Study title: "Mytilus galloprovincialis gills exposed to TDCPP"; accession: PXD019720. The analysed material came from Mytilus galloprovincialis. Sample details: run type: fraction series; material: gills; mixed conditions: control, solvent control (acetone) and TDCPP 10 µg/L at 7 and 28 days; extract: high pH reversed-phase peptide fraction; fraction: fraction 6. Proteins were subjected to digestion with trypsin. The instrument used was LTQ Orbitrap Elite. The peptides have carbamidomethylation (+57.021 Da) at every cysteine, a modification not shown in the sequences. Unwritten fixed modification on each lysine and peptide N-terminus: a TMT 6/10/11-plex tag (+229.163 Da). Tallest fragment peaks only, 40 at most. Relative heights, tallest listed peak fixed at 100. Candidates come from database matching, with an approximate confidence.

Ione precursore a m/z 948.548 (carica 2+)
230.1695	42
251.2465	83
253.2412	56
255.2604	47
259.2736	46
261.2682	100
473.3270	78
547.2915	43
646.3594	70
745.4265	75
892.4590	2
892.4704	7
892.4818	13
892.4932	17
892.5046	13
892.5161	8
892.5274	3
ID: DTTVVFPSYALPK
Estimated confidence: 90%
Modifications: only the fixed ones; Chemical formula: C84[13C]8H144N16[15N]2O24; Intensity explained: 46%; Cleavages seen: 5 of 12; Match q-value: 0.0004; Neutral mass: 1895.081 Da; Order not fixed by the main ion series: D1-T3, P7-L11, P12-K13
Peak labels: 473.3270: y2, 547.2915: b3, 646.3594: b4, 745.4265: b5, 892.4932: b6, 230.1695: whole tag